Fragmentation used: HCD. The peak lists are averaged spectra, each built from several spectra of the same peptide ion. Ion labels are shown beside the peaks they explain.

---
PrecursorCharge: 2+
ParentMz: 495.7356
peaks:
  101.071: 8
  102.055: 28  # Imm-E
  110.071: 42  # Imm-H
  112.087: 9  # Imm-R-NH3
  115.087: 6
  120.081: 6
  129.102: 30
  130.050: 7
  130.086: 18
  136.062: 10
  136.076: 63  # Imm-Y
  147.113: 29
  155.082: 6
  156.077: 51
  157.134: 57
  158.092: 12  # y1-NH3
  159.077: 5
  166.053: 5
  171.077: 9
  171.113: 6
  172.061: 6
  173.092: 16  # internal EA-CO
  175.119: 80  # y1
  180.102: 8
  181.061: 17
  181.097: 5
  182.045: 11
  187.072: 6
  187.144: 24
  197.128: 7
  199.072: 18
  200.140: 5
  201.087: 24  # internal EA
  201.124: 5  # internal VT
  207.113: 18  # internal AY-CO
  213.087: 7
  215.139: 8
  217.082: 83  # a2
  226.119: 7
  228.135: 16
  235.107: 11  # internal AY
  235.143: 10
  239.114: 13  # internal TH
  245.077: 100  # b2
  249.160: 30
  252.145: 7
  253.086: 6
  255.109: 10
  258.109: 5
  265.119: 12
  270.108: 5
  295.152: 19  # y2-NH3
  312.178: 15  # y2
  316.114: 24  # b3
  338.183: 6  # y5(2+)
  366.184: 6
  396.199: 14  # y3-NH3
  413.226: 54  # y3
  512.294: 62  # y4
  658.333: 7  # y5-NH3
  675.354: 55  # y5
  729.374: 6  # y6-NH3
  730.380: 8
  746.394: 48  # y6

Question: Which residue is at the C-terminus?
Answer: Arginine (R).

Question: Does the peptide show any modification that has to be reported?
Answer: Yes. Reportable: deamidation on N1.

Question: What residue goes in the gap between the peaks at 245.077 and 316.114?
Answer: Gap of 71.037 observed, consistent with residue mass 71.037 for alanine (A).

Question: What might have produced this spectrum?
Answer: N[Deamidated]EAYVTHR (99%)

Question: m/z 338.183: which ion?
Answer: m/z 338.183 represents y5(2+), namely the last 5 residues (YVTHR), charge 2+.

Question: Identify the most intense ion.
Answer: For m/z 245.077, the assignment is b2: the first 2 residues (NE), charge 1+.

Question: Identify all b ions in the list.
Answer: b2 and b3.